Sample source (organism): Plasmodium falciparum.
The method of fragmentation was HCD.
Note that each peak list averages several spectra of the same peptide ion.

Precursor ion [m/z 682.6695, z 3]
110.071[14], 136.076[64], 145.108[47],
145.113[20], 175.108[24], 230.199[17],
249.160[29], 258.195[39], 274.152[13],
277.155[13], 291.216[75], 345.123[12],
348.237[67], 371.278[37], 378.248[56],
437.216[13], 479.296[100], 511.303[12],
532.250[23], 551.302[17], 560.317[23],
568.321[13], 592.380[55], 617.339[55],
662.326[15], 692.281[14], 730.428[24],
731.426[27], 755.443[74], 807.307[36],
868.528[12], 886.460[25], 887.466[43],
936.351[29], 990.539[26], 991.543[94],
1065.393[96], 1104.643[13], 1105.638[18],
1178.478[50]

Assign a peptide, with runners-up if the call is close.
[+144.1021]-SNGEC[+57.0215]DEELIYITSK[+144.1021] (99%)

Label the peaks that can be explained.
  291.216 y1
  378.248 y2
  479.296 y3
  592.380 y4
  755.443 y5
  868.528 y6
  532.250 b4
  692.281 b5
  807.307 b6
  936.351 b7
  1065.393 b8
  1178.478 b9
  249.160 int(IY-28)
  277.155 int(IY)
  136.076 imm Y
  145.108 whole tag

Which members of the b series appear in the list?
b4, b5, b6, b7, b8 and b9.

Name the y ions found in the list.
y1, y2, y3, y4, y5 and y6.

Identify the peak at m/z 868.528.
Peak at m/z 868.528, assigned y6: the last 6 residues (IYITSK), charge 1+.